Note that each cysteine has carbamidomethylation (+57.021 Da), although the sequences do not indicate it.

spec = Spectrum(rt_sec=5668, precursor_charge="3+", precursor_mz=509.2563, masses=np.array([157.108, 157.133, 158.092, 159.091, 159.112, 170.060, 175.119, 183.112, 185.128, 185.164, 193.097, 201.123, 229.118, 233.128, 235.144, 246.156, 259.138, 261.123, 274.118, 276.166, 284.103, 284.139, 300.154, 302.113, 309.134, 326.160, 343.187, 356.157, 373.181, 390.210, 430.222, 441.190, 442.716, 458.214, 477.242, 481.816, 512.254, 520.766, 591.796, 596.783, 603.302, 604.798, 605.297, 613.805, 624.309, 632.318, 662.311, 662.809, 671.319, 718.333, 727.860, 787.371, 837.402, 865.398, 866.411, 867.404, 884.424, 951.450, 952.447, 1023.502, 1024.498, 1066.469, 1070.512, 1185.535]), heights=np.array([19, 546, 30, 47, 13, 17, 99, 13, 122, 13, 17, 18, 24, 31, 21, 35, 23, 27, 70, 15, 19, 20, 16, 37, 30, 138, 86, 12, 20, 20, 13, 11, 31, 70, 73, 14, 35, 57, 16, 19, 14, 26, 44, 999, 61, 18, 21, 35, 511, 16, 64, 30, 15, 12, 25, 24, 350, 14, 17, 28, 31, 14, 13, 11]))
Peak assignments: y9++ 613.81; a2+ 157.13; y10++ 671.32; y7+ 884.42; b2+ 185.13; y1+ 175.12; int. WR 343.19; y4+ 477.24; int. DW-CO 274.12; int. DWR 458.21; y11++ 727.86; y5+ 624.31; y8++ 520.77; Imm-W 159.09; y9-NH3++ 605.30; int. DW 302.11; y8-NH3++ 512.25; y10-NH3++ 662.81; int. PY-CO 233.13; y8-NH3+ iso1 1024.50; y7++ 442.72; y1-NH3+ 158.09; y6+ 787.37; y8-NH3+ 1023.50; int. PY 261.12; y9-H2O++ 604.80; y7-H2O+ 866.41; int. LD 229.12; y7-NH3+ 867.40; y2-NH3+ 259.14; y10-H2O++ 662.31; y3-NH3+ 373.18; y3+ 390.21; y1-H2O+ 157.11; int. LD-CO 201.12; b3+ 300.15; y2+ 276.17; int. WRPY 603.30
Putative IDs:
* ALDWRPYFSNTR (99%)
Calculated monoisotopic mass: 1524.7474 Da
Mass error: -0.2 ppm
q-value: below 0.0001
Protein: ErfK/YbiS/YcfS/YnhG family protein/Tat domain protein (SPO0075, Q5LWL8)
Neutral mass: 1524.747 Da
Order not shown by the fragments: none

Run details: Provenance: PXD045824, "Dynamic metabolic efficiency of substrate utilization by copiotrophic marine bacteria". Organisms in this study: Alteromonas macleodii and Ruegeria pomeroyi DSS-3. Sample conditions: strain: DSS-3; material: cells; medium: acetate. The peptides come from proteins digested with trypsin. Tandem mass spectra were obtained on Orbitrap Fusion.